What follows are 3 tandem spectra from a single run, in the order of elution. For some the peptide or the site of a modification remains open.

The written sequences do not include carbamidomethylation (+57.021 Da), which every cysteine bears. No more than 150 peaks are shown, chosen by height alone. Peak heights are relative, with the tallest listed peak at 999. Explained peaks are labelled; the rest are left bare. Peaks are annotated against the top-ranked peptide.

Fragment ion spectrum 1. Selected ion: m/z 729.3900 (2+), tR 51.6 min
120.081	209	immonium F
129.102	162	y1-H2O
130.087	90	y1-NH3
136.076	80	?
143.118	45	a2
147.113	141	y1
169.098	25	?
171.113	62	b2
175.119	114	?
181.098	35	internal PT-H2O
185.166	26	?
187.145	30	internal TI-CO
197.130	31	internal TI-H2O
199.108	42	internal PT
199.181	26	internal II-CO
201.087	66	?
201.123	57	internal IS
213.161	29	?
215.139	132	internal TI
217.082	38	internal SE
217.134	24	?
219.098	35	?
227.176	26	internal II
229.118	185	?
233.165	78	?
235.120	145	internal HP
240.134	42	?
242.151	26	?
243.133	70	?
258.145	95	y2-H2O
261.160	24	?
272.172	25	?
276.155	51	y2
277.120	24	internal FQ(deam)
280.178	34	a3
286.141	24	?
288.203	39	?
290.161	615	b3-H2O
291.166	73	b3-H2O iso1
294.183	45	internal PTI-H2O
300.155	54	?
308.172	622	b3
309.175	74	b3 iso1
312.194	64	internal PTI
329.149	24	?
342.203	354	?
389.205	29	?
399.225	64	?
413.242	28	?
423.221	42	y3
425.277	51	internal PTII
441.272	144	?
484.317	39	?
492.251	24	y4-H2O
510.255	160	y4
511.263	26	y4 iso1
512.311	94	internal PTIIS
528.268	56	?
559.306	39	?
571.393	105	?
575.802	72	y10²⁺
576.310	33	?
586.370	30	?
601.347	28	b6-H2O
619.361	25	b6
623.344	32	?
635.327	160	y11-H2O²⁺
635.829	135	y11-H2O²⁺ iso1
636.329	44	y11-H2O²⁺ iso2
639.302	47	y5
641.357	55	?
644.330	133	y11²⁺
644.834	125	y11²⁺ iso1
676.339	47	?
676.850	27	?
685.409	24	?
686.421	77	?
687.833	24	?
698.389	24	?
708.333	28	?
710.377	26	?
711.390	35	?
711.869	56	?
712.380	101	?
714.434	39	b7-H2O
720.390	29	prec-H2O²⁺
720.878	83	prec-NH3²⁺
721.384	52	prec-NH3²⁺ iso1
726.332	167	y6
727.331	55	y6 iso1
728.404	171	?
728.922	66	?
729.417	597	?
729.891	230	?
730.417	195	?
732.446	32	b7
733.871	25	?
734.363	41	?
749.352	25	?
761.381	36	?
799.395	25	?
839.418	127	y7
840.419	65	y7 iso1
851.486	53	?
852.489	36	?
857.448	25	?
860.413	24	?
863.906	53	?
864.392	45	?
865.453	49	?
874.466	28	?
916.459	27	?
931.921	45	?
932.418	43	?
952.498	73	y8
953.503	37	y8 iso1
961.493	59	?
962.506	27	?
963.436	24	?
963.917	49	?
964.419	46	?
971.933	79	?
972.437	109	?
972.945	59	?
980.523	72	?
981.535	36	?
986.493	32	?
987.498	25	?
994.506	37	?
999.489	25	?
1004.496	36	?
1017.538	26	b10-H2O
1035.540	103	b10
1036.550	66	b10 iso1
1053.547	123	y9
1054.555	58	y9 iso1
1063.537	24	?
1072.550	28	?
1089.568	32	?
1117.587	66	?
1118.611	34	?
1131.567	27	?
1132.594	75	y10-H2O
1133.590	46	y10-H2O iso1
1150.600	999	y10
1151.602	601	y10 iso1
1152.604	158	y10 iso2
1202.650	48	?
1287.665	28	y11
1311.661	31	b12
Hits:
* GIHPTIISESFQ(deam)K (prob. 99%)
Elemental formula: C66H104N16O21 | Theoretical neutral mass: 1456.7562 Da | Source protein: T-complex protein 1 subunit delta (CCT4, P50991)

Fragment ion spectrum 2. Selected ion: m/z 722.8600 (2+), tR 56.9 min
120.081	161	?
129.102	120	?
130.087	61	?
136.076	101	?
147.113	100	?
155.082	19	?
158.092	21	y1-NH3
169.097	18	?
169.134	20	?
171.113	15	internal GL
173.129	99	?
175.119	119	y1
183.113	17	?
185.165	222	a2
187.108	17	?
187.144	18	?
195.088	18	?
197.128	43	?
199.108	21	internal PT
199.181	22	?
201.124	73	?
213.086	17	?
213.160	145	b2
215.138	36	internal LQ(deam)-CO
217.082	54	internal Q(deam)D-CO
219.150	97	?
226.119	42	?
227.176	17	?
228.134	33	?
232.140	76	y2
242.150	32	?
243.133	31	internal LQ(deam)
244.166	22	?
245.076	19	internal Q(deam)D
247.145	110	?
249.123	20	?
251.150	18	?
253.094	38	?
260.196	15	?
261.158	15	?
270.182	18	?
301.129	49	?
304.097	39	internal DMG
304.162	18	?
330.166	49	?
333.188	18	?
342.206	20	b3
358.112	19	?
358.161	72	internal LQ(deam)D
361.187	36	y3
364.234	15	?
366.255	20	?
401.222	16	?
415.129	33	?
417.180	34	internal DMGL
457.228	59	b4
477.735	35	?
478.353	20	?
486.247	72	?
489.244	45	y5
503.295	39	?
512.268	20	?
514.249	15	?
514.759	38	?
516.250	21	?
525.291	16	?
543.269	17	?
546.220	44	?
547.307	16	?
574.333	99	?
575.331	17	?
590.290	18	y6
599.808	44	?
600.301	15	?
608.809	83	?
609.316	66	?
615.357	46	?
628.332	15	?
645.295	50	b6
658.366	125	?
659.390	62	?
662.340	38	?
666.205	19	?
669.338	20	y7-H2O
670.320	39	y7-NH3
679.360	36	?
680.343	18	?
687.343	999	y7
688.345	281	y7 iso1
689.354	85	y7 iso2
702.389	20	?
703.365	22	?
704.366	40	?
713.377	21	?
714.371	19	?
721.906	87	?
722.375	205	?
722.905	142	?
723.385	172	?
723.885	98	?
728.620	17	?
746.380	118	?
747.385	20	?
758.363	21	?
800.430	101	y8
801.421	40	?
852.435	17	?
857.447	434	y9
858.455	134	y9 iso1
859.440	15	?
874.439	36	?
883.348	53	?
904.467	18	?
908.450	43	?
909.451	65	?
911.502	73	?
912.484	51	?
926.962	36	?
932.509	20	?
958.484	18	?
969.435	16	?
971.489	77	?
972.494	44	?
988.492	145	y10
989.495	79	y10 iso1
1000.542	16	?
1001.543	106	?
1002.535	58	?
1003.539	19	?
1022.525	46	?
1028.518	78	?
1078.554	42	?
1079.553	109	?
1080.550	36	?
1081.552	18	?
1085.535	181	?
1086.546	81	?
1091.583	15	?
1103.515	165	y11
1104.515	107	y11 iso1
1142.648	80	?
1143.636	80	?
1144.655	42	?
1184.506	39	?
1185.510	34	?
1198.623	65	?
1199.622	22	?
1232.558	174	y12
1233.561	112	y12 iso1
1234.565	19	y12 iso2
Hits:
* VLQ(deam)DMGLPTGAEGR (prob. 99%)
Elemental formula: C60H101N17O22S | Theoretical neutral mass: 1443.7028 Da | Source protein: Interleukin enhancer-binding factor 3 (ILF3, Q12906)

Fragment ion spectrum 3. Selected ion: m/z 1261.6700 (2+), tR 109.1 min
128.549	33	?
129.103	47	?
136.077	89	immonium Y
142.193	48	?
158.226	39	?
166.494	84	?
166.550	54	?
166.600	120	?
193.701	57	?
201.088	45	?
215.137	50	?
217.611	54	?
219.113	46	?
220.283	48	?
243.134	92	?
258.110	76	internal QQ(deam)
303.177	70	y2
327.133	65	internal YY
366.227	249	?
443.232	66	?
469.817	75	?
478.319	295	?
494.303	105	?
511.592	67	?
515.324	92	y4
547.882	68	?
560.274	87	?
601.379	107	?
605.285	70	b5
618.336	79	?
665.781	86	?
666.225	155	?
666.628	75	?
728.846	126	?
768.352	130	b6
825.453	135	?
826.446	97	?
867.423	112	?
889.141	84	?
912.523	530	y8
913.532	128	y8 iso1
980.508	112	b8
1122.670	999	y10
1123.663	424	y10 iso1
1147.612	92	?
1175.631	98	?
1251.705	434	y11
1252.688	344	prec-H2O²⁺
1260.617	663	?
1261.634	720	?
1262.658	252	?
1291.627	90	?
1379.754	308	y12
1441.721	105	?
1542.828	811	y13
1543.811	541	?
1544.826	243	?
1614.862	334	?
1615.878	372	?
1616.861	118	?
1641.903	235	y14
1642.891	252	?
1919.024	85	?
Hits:
* LAQQ(deam)YYLVYQEPIPTAQLVQR (prob. 65%)
* LAQ(deam)QYYLVYQEPIPTAQLVQR (prob. 30%)
The peaks do not settle the modification site.
Source protein: Proteasome subunit alpha type-2 (PSMA2, P25787)

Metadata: Derived from Homo sapiens. Sample details: strain: HEK293; material: cells; dose: 25 µg peptide. The protease here was trypsin. Fragment ions were generated by HCD.